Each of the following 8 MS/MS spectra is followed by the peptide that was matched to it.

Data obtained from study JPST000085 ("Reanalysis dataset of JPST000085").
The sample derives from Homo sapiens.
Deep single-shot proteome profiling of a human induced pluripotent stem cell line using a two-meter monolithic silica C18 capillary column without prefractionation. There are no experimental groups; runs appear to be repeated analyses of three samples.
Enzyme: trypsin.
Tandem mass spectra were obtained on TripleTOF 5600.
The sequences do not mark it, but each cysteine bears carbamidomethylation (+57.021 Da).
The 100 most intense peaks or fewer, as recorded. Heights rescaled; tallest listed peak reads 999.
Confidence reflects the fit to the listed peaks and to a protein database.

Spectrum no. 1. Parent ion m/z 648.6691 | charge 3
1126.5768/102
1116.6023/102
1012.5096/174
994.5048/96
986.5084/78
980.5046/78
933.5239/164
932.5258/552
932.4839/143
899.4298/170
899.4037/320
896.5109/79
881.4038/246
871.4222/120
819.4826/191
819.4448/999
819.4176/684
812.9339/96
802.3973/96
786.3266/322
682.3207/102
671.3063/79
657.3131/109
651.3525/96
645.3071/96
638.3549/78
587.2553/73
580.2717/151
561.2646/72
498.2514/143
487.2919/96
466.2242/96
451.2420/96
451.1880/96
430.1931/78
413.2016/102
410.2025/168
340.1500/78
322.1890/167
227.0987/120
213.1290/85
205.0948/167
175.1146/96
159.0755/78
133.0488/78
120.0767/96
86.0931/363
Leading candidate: TQDASGPELILPASIEFR
Confidence in the match: 90%
Alternative assignments: -
Stretches of unproven order: T1-E8, P12-A13, S14-E16, F17-R18
Peak assignments: y2 +FR (322.1890); y5 +SIE (651.3525); y7 +PA (819.4448); y8 +L (932.5258); b8 (786.3266); b9 +L (899.4037); b10 +I (1012.5096); y7-NH3 (802.3973); b9-H2O (881.4038); b10-H2O (994.5048); a9 (871.4222); y8 iso1 (933.5239)

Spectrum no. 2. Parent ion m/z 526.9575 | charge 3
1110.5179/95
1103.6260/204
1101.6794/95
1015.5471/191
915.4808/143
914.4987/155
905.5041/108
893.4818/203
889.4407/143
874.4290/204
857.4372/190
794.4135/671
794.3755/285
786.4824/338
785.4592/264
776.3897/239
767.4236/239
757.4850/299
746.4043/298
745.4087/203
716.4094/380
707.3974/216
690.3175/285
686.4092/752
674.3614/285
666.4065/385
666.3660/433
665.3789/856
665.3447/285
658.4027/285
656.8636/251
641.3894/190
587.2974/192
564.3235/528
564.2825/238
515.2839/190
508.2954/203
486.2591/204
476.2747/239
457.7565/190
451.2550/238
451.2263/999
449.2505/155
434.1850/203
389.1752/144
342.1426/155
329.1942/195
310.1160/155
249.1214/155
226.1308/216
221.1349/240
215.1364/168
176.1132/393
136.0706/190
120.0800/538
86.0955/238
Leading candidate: FTARPLVETIFER
Confidence in the match: 99%
Alternative assignments: -
Stretches of unproven order: A3-R4, P5-L6, F11-R13
Peak assignments: y3 +FER (451.2263); y4 +I (564.3235); y6 +ET (794.4135); y7 +V (893.4818); y9 +PL (1103.6260); y12++ +TAR (716.4094); b2 +FT (249.1214); b6 (686.4092); b7 +V (785.4592); b8 +E (914.4987); b8++ (457.7565); b9 +T (1015.5471); y6-H2O (776.3897); y11-H2O++ (656.8636); y12-H2O++ (707.3974); b8-NH3++ (449.2505); a6 (658.4027); int. TAR (329.1942); immonium L/I (86.0955); immonium F (120.0800)

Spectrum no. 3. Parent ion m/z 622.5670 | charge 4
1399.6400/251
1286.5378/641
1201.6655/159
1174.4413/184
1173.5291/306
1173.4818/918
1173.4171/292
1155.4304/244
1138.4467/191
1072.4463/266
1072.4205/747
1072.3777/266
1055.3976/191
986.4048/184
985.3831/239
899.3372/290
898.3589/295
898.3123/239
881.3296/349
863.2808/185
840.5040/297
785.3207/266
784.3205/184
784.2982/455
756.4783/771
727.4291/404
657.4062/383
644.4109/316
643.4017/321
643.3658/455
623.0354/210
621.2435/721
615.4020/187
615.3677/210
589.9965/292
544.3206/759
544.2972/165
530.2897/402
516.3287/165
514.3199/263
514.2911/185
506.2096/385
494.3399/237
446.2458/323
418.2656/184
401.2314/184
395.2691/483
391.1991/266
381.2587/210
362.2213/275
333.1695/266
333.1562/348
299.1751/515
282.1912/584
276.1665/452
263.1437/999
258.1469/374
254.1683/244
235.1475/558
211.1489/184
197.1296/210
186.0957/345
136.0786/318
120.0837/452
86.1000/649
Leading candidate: VYVPALIFGQLLTSSNYDDDEK
Confidence in the match: 90%
Alternative assignments: -
Stretches of unproven order: V1-Y2, V3-A5, F8-Q10, Y17-D18, D19-K22
Peak assignments: y4 (506.2096); y6 +YD (784.2982); y7 +N (898.3589); y8 +S (985.3831); y9 +S (1072.4205); y10 +T (1173.4818); y11 +L (1286.5378); y12 +L (1399.6400); b2 +VY (263.1437); b5 +VPA (530.2897); b7 +LI (756.4783); y2-H2O (258.1469); y7-NH3 (881.3296); y9-NH3 (1055.3976); y10-H2O (1155.4304); a2 (235.1475); int. GQL (299.1751); int. PALI (395.2691); int. IFGQ (446.2458); immonium L/I (86.1000); immonium F (120.0837); immonium Y (136.0786)

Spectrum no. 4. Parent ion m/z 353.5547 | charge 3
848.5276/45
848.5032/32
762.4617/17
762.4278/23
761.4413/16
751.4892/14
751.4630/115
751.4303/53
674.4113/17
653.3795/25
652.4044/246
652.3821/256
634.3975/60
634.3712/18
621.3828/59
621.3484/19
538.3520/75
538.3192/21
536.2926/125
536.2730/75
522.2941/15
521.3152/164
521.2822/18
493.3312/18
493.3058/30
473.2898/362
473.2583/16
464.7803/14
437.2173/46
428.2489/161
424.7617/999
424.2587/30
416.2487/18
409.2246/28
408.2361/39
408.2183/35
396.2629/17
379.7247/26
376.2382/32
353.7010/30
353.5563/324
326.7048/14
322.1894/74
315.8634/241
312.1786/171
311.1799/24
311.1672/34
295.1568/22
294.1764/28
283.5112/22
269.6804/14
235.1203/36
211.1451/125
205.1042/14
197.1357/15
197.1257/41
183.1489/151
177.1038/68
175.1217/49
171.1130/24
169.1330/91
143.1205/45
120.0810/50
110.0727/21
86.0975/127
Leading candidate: LPPVNLIHR
Confidence in the match: 99%
Alternative assignments: -
Stretches of unproven order: none
Peak assignments: y1 +R (175.1217); y2 +H (312.1786); y4 +LI (538.3520); y4++ (269.6804); y5 +N (652.3821); y5++ (326.7048); y6 +V (751.4630); y6++ (376.2382); y7 +P (848.5032); y7++ (424.7617); y7+++ (283.5112); y8++ +P (473.2898); y8+++ (315.8634); b2 +LP (211.1451); b5 +PVN (521.3152); b6 +L (634.3975); y2-NH3 (295.1568); y3-NH3 (408.2361); y7-NH3++ (416.2487); y8-NH3++ (464.7803); a2 (183.1489); prec+++ (353.5563); int. PVNL (424.2587); immonium L/I (86.0975); immonium H (110.0727); y5 iso1 (653.3795)

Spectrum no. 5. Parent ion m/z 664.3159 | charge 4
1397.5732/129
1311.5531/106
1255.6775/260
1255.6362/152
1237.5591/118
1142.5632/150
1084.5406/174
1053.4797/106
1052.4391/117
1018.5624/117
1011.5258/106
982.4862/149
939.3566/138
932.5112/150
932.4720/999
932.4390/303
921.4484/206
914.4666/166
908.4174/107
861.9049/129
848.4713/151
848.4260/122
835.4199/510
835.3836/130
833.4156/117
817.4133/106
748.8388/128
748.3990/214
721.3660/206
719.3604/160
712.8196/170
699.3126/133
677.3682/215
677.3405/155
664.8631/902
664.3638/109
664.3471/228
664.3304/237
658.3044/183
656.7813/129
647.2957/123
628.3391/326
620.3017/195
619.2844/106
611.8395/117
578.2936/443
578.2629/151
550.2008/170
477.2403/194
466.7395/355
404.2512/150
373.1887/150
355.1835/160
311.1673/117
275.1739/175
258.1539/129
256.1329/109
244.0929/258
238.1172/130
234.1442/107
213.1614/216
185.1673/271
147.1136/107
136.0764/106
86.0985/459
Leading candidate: LVCSGENDNHGQIANLPSAVTSDQK
Confidence in the match: 90%
Alternative assignments: -
Stretches of unproven order: L1-V2, S4-Q12, A14-L16, V20-T21, S22-D23
Peak assignments: y1 +K (147.1136); y2 +Q (275.1739); y4 +SD (477.2403); y6 +VT (677.3405); y7 +A (748.3990); y8 +S (835.4199); y9 +P (932.4720); y9++ (466.7395); b2 +LV (213.1614); b3 +C (373.1887); b12 (1311.5531); b13++ +I (712.8196); b16++ +ANL (861.9049); y8-H2O (817.4133); y9-H2O (914.4666); y11-NH3 (1142.5632); b3-H2O (355.1835); a2 (185.1673); int. PSA (256.1329); immonium L/I (86.0985)

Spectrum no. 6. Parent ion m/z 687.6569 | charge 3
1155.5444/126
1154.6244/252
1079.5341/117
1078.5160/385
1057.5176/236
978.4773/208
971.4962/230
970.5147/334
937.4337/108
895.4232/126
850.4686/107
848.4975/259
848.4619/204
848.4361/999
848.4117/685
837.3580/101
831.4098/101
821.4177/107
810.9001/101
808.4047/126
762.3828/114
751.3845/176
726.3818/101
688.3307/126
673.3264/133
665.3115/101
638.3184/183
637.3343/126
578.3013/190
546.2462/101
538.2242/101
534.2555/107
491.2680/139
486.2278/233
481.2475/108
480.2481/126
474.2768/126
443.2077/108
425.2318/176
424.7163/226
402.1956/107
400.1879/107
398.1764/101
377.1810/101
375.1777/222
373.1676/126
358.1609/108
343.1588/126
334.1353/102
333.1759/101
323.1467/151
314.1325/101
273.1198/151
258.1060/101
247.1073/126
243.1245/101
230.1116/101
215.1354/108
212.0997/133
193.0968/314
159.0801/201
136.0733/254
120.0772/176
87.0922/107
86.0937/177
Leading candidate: SAAEGLGFSYTEPNYWIR
Confidence in the match: 90%
Alternative assignments: -
Stretches of unproven order: S1-A3, E4-Y10, T11-E12, W16-R18
Peak assignments: y3 +WIR (474.2768); y4 +Y (637.3343); y5 +N (751.3845); y6 +P (848.4361); y6++ (424.7163); y8 +TE (1078.5160); b3 +SAA (230.1116); y6-NH3 (831.4098); y7-H2O++ (480.2481); y17-H2O++ (978.4773); b3-H2O (212.0997); int. AEG (258.1060); immonium L/I (86.0937); immonium F (120.0772); immonium Y (136.0733)

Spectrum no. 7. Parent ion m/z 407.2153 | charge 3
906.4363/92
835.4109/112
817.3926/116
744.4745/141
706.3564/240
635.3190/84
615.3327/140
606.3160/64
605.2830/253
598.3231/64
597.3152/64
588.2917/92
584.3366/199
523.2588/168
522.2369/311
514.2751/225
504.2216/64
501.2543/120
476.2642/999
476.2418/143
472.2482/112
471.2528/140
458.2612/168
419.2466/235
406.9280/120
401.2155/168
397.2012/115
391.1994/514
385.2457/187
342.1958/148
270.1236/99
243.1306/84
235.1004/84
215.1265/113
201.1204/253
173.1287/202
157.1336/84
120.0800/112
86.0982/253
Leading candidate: SILAETEGMLR
Confidence in the match: 99%
Alternative assignments: -
Stretches of unproven order: S1-I2, M9-R11
Peak assignments: y3 +MLR (419.2466); y4 +G (476.2642); y6 +TE (706.3564); y7 +E (835.4109); y8 +A (906.4363); b2 +SI (201.1204); b4 +LA (385.2457); b6 +ET (615.3327); y5-NH3 (588.2917); y7-H2O (817.3926); y9-H2O++ (501.2543); b6-H2O (597.3152); a2 (173.1287); prec-H2O+++ (401.2155); immonium L/I (86.0982)

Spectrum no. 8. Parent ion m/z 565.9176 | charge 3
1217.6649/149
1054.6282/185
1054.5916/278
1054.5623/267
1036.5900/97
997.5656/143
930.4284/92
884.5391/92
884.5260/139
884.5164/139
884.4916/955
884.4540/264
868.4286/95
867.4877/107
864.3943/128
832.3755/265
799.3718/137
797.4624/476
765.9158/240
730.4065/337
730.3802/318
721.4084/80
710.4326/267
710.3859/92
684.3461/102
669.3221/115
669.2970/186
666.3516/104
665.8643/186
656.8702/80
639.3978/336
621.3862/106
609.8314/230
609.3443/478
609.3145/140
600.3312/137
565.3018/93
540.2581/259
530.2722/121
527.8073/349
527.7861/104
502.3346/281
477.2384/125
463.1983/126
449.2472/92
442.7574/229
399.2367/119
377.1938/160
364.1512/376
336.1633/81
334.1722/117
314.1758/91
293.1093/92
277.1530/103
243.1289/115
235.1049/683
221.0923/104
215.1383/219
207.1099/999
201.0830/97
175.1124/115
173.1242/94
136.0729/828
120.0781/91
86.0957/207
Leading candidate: FAQPGSFEYEYAMR
Confidence in the match: 90%
Alternative assignments: -
Stretches of unproven order: F1-E8, A12-R14
Peak assignments: y3 +AMR (377.1938); y4 +Y (540.2581); y5 +E (669.2970); y6 +Y (832.3755); b8 (864.3943); immonium F (120.0781); immonium Y (136.0729)